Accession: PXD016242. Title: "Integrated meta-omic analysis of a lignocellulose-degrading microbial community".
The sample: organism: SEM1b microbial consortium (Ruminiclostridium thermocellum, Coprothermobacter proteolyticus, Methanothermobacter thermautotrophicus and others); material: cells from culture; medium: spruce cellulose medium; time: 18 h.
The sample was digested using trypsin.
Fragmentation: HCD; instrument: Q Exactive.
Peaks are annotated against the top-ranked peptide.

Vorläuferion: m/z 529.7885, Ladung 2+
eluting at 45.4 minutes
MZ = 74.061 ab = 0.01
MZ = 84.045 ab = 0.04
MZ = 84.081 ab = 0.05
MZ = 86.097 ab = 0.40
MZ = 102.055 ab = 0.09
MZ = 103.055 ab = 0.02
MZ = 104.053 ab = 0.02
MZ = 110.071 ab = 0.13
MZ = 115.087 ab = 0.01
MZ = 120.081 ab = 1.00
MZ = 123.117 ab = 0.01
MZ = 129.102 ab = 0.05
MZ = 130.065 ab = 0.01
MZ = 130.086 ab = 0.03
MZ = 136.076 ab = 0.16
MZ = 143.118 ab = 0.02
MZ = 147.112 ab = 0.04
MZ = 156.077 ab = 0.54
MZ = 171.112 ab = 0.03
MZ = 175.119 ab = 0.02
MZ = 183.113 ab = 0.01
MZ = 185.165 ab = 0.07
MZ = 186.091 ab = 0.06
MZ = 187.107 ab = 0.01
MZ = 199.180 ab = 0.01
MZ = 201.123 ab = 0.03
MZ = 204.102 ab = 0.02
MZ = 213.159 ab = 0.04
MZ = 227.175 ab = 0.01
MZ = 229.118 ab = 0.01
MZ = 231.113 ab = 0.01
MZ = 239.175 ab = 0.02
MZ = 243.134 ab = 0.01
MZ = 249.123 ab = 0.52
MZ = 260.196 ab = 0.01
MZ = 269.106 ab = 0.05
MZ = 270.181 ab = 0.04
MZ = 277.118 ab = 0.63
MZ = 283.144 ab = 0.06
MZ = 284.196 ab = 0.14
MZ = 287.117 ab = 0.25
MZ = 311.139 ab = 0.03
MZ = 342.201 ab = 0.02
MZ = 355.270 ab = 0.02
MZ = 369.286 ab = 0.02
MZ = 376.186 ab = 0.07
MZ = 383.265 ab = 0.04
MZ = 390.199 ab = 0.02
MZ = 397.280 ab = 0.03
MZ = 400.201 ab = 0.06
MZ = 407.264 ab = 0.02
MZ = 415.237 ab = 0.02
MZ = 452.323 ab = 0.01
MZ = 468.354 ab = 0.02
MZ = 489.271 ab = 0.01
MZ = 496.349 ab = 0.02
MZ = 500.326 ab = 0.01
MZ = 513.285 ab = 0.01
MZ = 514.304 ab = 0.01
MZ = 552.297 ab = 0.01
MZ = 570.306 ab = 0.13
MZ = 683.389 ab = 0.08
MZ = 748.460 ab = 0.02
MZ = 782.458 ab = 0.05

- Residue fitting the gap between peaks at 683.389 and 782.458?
  The interval measures 99.069 and matches valine (V), residue mass 99.068.

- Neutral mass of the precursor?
  1057.562 Da, which is the difference m/z − 1.00728 multiplied by 2.

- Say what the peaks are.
  84.045 (imm(E-H2O)), 86.097 (imm(L/I)), 102.055 (imm(E)), 104.053 (imm(M)), 110.071 (imm(H)), 120.081 (imm(F)), 143.118 (LG-CO internal), 156.077 (y1), 171.112 (LG internal), 185.165 (VL-CO internal), 199.180 (LL-CO internal), 201.123 (EV-CO internal), 213.159 (VL internal), 227.175 (LL internal), 229.118 (EV internal), 249.123 (a2), 269.106 (y2-H2O), 270.181 (VLG internal), 277.118 (b2), 284.196 (LGL internal), 287.117 (y2), 342.201 (y6++), 376.186 (b3), 383.265 (VLGL internal), 397.280 (LGLL internal), 400.201 (y3), 415.237 (GLLM internal), 489.271 (b4), 513.285 (y4), 570.306 (y5), 683.389 (y6), 782.458 (y7)

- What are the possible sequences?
  FEVLGLLMH (99%)

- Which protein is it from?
  Biotin and thiamin synthesis associated (Cthe_0654, A3DD60, Acetivibrio thermocellus), residues 240 to 248.

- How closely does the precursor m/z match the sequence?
  The calculated m/z comes out at 529.7888, for an error of -0.6 ppm.